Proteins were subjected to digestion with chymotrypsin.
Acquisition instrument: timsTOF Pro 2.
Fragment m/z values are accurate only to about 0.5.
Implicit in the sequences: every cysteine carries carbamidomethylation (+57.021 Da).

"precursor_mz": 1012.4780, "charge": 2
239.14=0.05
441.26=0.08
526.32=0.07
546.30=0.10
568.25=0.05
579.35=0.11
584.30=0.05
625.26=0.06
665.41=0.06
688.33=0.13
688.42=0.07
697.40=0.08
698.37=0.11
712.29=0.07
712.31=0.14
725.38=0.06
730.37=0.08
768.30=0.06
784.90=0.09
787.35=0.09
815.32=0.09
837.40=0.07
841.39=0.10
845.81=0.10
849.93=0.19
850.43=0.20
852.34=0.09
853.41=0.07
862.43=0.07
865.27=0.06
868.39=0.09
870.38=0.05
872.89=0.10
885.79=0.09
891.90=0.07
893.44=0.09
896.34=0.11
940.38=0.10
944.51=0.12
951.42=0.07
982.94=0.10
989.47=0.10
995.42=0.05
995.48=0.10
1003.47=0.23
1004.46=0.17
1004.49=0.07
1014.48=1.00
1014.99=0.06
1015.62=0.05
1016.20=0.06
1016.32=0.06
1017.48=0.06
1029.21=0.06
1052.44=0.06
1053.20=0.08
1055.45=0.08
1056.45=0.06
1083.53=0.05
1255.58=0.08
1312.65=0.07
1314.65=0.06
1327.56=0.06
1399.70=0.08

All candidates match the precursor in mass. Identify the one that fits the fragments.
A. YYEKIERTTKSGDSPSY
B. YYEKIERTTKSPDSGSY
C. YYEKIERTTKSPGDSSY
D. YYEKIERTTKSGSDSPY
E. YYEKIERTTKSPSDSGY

Choose E, YYEKIERTTKSPSDSGY. b and y ions matched: 11 for A, 11 for B, 10 for C, 11 for D and 14 for E.

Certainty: high, 99%
Peaks accounted for:
| m/z | ion |
|---|---|
| 239.14 | y2 |
| 441.26 | y4 |
| 625.26 | y6 |
| 712.31 | y7 |
| 1327.56 | y12 |
| 784.90 | y14²⁺ |
| 584.30 | b4 |
| 697.40 | b5 |
| 1083.53 | b8 |
| 1312.65 | b10 |
| 1399.70 | b11 |
| 893.44 | b15²⁺ |
| 1003.47 | parent-H2O²⁺ |